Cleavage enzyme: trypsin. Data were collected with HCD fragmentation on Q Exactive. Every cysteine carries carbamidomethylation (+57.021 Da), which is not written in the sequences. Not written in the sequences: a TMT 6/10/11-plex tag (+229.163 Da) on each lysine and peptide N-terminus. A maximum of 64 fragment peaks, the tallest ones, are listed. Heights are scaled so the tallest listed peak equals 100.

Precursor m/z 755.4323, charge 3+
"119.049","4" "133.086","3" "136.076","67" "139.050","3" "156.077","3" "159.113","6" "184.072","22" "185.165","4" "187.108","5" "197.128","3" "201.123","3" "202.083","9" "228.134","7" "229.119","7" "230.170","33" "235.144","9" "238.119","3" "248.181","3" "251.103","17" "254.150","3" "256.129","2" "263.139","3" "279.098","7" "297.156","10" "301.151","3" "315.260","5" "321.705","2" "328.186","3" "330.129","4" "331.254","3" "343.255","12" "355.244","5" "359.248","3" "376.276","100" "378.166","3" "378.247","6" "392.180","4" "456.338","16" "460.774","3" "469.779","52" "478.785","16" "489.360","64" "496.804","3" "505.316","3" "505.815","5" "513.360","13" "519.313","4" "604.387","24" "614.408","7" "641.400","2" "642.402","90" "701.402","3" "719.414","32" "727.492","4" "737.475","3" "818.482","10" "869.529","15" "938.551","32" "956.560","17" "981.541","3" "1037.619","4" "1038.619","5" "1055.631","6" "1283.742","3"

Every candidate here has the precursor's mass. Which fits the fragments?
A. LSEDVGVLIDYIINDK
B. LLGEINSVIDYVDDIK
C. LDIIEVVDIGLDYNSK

Candidate B: LLGEINSVIDYVDDIK.

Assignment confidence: very high, 99%
Marked peaks:
Imm-Y: 136.076
internal SV-CO: 159.113
internal NS-H2O: 184.072
internal SV: 187.108
internal ID-CO: 201.123
internal NS: 202.083
internal IN: 228.134
internal ID: 229.119
cleaved tag: 230.170
internal YV-CO: 235.144
internal DY-CO: 251.103
internal YV: 263.139
internal DY: 279.098
internal NSV: 301.151
a1: 315.260
internal VID: 328.186
internal VDD: 330.129
b1: 343.255
y1-NH3: 359.248
y1: 376.276
internal DYV: 378.166
internal IDY: 392.180
b2: 456.338
y2: 489.360
b3: 513.360
y3: 604.387
a4: 614.408
b4: 642.402
y4-H2O: 701.402
y4: 719.414
b5-H2O: 737.475
y5: 818.482
b6: 869.529
b7-H2O: 938.551
b7: 956.560
y6: 981.541
b8-H2O: 1037.619
b8-H2O 13C: 1038.619
b8: 1055.631
b10: 1283.742